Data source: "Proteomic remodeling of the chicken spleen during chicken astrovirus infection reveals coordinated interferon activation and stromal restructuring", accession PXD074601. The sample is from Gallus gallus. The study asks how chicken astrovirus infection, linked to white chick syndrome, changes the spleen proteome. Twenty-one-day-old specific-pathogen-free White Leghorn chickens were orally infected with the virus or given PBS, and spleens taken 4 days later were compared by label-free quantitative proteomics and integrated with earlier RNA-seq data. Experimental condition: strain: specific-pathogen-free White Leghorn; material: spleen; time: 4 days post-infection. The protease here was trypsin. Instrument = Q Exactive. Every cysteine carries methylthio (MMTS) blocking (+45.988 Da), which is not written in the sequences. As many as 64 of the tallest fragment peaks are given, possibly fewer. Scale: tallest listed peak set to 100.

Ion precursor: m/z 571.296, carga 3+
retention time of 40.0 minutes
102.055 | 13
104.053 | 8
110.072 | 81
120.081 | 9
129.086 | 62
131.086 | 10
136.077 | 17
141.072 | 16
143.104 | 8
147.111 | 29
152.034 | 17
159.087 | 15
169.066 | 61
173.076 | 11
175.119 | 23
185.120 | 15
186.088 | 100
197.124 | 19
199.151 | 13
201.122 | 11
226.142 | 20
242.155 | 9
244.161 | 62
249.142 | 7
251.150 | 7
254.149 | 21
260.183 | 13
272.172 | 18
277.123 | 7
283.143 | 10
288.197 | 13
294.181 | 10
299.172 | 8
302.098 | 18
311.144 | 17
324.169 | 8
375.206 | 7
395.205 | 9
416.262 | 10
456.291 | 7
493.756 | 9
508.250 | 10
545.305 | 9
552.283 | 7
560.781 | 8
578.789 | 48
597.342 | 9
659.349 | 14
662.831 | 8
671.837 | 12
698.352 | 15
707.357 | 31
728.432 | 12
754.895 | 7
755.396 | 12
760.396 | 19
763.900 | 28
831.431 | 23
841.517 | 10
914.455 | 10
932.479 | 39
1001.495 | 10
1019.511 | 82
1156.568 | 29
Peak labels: 175.119 y1, 416.262 y3, 545.305 y4, 659.349 y5, 760.396 y6, 831.431 y7, 932.479 y8, 1019.511 y9, 1156.568 y10, 578.789 y10²⁺, 671.837 y12²⁺, 707.357 y13²⁺, 763.900 y14²⁺, 186.088 b2, 299.172 b3, 1001.495 y9-H2O, 662.831 y12-H2O²⁺, 698.352 y13-H2O²⁺, 754.895 y14-H2O²⁺, 324.169 int. SVH, 395.205 int. ASVH, 102.055 E immonium, 110.072 H immonium, 755.396 y14-H2O²⁺ iso1
What it could be:
1. GQLASVHSTATNEQLR (confidence 0.99)
Matched intensity: 50%
Protein match: Tandem PRG2/PRG3 pair (PGR2/3, A0A1L1RYE4)
Position in protein: 61-76
Taxon: Gallus gallus
Precursor neutral mass: 1710.866 Da